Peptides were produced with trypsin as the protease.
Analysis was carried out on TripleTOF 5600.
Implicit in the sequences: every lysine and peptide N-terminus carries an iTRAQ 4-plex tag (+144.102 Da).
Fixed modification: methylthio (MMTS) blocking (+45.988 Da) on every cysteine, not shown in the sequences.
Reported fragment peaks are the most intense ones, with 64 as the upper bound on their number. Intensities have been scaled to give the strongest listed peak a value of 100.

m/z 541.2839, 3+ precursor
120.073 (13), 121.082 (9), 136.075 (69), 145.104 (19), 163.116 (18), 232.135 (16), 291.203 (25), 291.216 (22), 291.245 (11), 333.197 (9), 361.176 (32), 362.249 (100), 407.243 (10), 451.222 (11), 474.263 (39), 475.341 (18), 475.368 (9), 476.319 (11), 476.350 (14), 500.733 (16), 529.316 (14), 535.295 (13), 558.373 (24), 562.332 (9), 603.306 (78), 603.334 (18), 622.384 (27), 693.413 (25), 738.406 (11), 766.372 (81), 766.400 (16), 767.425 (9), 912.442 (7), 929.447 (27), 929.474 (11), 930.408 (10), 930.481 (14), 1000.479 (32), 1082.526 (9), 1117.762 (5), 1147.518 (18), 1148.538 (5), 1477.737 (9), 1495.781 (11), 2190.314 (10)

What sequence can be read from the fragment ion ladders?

Since the precursor at m/z 541.2839 has charge 3+, its neutral mass is 1620.830 Da.

We read the y series from the C-terminus, starting from water plus a proton (19.018):
y1 291.216: +272.198 = K(+144.10)
y2 362.249: +71.033 = A
y3 475.341: +113.092 = L/I
y4 622.384: +147.043 = M(+15.99)
y5 693.413: +71.029 = A
The whole peptide (MH+) lies 928.42 above the last y ion, matching a gap (residues unknown)

Take a proton (1.007) as the start and read the b series from the N-terminus:
b 474.263: +473.256 = a gap (residues unknown)
b 603.306: +129.043 = E
b 766.372: +163.066 = Y
b 929.447: +163.075 = Y
b 1000.479: +71.032 = A
b 1147.518: +147.039 = M(+15.99)
From the end of the b ladder to the whole peptide (MH+, less water): 456.31 = a gap (residues unknown)

Together the steps give [473.256 Da]EYYAM[Oxidation]LAK, with each open stretch written as its mass. I and L are not distinguished.

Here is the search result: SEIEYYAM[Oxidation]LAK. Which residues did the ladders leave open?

[iTRAQ4plex]-SEI accounts for the 473.256 gap (calc. 473.261).
The whole peptide comes to 1620.831 Da, against 1620.830 measured.

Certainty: 99%
Ion assignments: 362.249 y2; 766.372 b5; 603.306 b4; 136.075 imm. Y; 474.263 b3; 1000.479 b7; 622.384 y4; 929.447 b6; 693.413 y5; 558.373 y4-CH4SO; 291.216 y1; 1147.518 b8; 475.341 y3; 333.197 a2